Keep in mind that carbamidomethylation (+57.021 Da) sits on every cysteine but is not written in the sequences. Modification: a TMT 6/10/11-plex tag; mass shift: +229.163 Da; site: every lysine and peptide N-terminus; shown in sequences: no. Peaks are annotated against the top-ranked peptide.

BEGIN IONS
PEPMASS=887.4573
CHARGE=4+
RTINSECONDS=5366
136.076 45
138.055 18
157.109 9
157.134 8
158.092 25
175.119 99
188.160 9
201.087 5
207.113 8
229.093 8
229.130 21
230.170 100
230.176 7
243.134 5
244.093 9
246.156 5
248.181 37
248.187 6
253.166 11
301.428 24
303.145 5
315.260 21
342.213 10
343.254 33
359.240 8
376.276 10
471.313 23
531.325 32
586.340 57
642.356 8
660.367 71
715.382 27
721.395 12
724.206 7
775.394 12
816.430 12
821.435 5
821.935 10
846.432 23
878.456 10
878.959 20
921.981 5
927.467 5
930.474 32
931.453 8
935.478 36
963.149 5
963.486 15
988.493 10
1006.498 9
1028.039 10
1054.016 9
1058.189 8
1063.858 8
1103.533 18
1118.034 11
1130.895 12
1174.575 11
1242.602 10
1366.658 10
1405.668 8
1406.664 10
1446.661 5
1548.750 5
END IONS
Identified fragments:
y1 +R 175.119
y2 +A 246.156
y3 +L 359.240
y5 +AT 531.325
y6 +E 660.367
y7 +D 775.394
y8 +A 846.432
y10 +QE 1103.533
y20++ 1118.034
y21++ +L 1174.575
b1 +L 343.254
b2 +Q 471.313
b3 +D 586.340
b4 +E 715.382
b5 +T 816.430
b6 +N 930.474
b10++ 721.395
b12++ +AE 821.435
b13++ +N 878.456
b14++ +N 935.478
b23+++ 963.149
y1-H2O 157.109
y1-NH3 158.092
y2-NH3 229.130
y3-NH3 342.213
y6-H2O 642.356
y11-NH3 1242.602
y12-NH3 1405.668
a1 315.260
internal EA 201.087
internal NN 229.093
internal LE 243.134
internal QD 244.093
Y immonium 136.076
intact tag 230.170
b13++ isotope 878.959
b23+++ isotope 963.486
y12-NH3 isotope 1406.664
Rank 1: LQDETNLRLEAENNLAAYRQEADEATLAR 99%
Mods: only the fixed ones | Chemical formula: C146[13C]4H245N44[15N]O54 | Calculated monoisotopic mass: 3545.7913 Da | Intensity explained: 77% | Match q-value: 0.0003 | Protein match: Glial fibrillary acidic protein (Gfap, P03995) | Species: Mus musculus | Neutral mass: 3545.800 Da | Order taken from the database: L7-R8, A11-E12, L15-R19, Q20-E21, A25-T26

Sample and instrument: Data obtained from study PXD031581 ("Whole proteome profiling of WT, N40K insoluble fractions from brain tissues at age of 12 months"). Biological source: Mus musculus. The sample: run type: fraction series; material: hippocampus; time: 12 months of age; extract: RIPA-insoluble fraction (8 M urea, 2% SDS); tmt mix: wild type and N40K transgenic; fraction: 29. For digestion, trypsin was used. The instrument was Q Exactive HF, and the fragmentation method was HCD.